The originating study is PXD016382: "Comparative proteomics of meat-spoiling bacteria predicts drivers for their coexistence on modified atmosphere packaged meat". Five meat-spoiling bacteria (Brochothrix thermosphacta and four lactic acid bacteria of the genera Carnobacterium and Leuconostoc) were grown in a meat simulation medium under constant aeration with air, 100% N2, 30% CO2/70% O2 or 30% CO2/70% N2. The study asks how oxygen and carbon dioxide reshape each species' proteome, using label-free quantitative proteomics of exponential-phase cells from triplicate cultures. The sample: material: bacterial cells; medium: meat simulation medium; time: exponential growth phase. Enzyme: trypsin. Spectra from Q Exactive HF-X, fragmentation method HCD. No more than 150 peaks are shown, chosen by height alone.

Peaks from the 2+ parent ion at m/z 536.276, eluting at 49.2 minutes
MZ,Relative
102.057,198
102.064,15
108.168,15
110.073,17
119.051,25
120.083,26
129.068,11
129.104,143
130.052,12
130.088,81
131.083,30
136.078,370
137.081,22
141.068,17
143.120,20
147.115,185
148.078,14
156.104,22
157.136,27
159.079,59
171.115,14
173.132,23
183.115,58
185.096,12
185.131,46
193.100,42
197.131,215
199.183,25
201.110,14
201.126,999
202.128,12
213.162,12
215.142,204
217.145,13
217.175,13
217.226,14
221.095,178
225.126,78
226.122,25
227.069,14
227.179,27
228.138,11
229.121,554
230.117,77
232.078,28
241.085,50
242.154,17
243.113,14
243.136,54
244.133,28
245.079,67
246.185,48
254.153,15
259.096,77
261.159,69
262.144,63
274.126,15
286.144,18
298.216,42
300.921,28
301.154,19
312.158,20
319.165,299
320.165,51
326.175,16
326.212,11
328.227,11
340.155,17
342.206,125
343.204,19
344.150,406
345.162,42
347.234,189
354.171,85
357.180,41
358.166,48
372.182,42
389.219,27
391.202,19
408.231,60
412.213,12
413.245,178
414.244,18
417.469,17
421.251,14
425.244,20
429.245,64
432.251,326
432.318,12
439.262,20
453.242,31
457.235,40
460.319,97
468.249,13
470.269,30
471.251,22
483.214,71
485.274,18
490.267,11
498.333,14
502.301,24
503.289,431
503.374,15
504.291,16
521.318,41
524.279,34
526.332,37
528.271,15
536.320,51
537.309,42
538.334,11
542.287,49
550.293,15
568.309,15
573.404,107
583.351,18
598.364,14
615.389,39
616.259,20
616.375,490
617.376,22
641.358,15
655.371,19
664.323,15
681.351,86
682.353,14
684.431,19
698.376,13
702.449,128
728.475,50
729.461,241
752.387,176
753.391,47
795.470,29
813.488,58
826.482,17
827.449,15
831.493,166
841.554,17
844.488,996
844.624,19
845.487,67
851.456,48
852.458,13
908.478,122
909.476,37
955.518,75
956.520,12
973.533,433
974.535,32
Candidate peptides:
- YGVAC[Carbamidomethyl]LFNK 0.90
Mods: carbamidomethylation on C5; Matched intensity: 16%; Bonds covered: 8 of 8; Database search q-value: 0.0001; From protein: NADH:ubiquinone reductase (non-electrogenic) (RAK27_12665, A0AAW9KBH1); Position in protein: 359-367; Neutral mass: 1070.537 Da; Order taken from the database: none
Marked peaks: 120.083 (imm F) | 129.104 (y1-18) | 130.088 (y1-17) | 136.078 (imm Y) | 137.081 (imm Y isotope) | 147.115 (y1) | 193.100 (a2) | 221.095 (b2) | 244.133 (y2-17) | 261.159 (y2) | 391.202 (b4) | 408.231 (y3) | 521.318 (y4) | 664.323 (b6) | 681.351 (y5) | 682.353 (y5 isotope) | 752.387 (y6) | 753.391 (y6 isotope) | 851.456 (y7) | 852.458 (y7 isotope) | 908.478 (y8) | 909.476 (y8 isotope)
Looks chimeric with: VEDILALGDK [z=2] - 229.121 (b2) | 262.144 (y2) | 319.165 (y3) | 344.150 (b3) | 432.251 (y4) | 457.235 (b4) | 503.289 (y5) | 616.375 (y6) | 641.358 (b6) | 729.461 (y7) | 844.488 (y8) | 973.533 (y9)